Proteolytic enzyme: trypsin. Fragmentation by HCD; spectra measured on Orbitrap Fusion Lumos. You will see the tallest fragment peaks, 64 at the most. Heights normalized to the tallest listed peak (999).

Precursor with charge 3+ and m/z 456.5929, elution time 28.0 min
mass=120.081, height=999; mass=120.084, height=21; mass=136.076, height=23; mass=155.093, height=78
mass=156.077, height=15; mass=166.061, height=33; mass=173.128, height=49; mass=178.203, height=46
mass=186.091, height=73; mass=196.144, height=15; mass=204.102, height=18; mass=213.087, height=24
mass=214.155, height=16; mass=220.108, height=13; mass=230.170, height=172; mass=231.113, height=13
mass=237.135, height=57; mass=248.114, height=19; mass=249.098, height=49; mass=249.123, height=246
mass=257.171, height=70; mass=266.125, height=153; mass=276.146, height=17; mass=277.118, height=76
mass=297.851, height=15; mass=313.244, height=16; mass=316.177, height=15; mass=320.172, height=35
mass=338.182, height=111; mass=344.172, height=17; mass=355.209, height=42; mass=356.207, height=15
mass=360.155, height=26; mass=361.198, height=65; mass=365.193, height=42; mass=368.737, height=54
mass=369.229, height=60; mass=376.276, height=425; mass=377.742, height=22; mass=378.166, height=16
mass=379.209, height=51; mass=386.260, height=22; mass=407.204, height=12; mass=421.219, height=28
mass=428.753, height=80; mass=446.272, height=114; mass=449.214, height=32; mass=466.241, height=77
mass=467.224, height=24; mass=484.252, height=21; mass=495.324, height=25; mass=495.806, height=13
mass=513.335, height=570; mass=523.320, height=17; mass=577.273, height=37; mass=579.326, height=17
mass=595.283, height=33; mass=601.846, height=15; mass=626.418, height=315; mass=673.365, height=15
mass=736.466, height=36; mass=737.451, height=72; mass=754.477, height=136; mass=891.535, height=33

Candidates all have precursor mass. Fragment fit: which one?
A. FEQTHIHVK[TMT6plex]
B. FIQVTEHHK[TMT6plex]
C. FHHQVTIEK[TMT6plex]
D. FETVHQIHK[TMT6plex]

D, sequence FETVHQIHK[TMT6plex].

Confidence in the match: 0.99
Assignments: 376.28 [y1], 513.34 [y2], 257.17 [y2++], 626.42 [y3], 754.48 [y4], 377.74 [y4++], 891.54 [y5], 446.27 [y5++], 495.81 [y6++], 277.12 [b2], 378.17 [b3], 495.32 [y2-H2O], 736.47 [y4-H2O], 737.45 [y4-NH3], 369.23 [y4-NH3++], 601.85 [y8-H2O++], 360.16 [b3-H2O], 249.12 [a2], 237.14 [internal VH], 266.13 [internal HQ], 320.17 [internal TVH-H2O], 338.18 [internal TVH], 365.19 [internal VHQ], 379.21 [internal HQI], 466.24 [internal TVHQ], 467.22 [internal ETVH], 120.08 [immonium F], 230.17 [tag ion]